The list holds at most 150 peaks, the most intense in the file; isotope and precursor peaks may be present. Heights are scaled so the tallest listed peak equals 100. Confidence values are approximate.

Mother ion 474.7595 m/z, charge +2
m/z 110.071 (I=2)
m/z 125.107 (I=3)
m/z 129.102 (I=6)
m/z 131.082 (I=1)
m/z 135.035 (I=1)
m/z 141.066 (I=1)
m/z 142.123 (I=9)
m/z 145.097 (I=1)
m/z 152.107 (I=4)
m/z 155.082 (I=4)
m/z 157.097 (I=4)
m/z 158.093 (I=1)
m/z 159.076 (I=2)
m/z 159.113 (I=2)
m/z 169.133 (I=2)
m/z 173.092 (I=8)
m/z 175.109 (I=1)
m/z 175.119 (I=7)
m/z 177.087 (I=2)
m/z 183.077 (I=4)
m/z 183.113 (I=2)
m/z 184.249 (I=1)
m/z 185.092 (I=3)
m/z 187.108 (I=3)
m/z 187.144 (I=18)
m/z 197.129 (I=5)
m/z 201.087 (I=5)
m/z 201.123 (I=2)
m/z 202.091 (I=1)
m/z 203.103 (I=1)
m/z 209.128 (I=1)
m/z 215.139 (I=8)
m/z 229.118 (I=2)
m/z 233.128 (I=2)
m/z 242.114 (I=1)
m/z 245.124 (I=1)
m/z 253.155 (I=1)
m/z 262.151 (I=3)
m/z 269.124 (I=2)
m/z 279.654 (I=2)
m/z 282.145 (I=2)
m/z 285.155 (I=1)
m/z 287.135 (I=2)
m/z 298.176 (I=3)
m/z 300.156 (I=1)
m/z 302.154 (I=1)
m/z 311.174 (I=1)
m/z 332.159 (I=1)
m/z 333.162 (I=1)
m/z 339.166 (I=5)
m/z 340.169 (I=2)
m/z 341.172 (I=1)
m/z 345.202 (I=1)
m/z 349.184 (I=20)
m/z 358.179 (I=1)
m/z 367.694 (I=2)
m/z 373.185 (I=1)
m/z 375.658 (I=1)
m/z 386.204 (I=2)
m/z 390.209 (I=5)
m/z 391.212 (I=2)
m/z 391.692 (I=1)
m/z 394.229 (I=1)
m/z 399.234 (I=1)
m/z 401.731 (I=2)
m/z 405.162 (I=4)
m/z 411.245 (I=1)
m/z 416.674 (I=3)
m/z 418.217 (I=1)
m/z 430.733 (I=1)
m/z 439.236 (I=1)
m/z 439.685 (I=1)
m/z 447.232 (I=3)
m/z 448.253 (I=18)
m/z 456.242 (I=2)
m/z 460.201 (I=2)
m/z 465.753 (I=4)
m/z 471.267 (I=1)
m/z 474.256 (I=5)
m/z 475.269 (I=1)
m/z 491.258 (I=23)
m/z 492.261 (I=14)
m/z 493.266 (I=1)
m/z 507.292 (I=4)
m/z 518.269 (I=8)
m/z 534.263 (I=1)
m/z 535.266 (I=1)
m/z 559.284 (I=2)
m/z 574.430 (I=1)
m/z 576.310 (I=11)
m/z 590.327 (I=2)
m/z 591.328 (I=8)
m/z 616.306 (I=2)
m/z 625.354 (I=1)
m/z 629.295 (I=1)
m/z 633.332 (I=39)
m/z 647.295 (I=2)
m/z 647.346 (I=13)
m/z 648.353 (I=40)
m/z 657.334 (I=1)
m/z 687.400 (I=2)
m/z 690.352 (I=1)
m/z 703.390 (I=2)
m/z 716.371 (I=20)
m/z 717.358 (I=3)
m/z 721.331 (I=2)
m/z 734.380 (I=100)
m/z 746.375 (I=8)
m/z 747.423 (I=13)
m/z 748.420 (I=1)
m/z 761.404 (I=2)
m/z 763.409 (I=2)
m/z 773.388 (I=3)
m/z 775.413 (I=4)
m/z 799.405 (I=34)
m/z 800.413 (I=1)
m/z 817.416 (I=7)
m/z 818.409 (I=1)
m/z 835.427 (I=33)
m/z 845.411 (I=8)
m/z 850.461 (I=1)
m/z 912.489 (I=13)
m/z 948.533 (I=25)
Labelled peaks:
175.12,y1
262.15,y2
349.18,y3
448.25,y4
576.31,y5
633.33,y6
734.38,y7
367.69,y7^2
835.43,y8
418.22,y8^2
215.14,b2
158.09,y1-NH3
245.12,y2-NH3
332.16,y3-NH3
559.28,y5-NH3
279.65,y5-H2O^2
616.31,y6-NH3
716.37,y7-H2O
717.36,y7-NH3
817.42,y8-H2O
197.13,b2-H2O
298.18,b3-H2O
187.14,a2
465.75,parent-H2O^2
131.08,TG-CO internal
141.07,TG-H2O internal
159.08,TG internal
159.11,VS-CO internal
175.11,TT-CO internal
185.09,TT-H2O internal
187.11,VS internal
203.10,TT internal
269.12,TGQ-H2O internal
285.16,GQV internal
287.14,TGQ internal
386.20,TGQV internal
333.16,y3-NH3+i
Potential peptides:
#1 LTTGQVSSR, probability 99%
Modifications: none
Elemental formula: C38H69N13O15
Calculated monoisotopic mass: 947.5036 Da
Matched intensity: 48%
Backbone bonds with an ion: 8 of 8
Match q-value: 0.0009
Protein: Apolipoprotein L6 (APOL6, Q9BWW8)
Location: 205-213
Organism: Homo sapiens
Likely interfering peptide: EAVGVTSQR, charge 2, m/z 473.75; its peaks: b2 201.09, b3 300.16, y3 390.21, b5 456.24, y4 491.26, y5 590.33, y6 647.35

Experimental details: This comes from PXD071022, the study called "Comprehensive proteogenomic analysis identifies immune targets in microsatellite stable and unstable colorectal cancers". Biological source: Homo sapiens. The sample: material: primary tumor tissue (colon); clinical group: colorectal adenocarcinoma; extract: HLA class I peptides (W6/32 immunoprecipitation). No enzymatic digestion preceded the measurement of these peptides. Run on Orbitrap Ascend.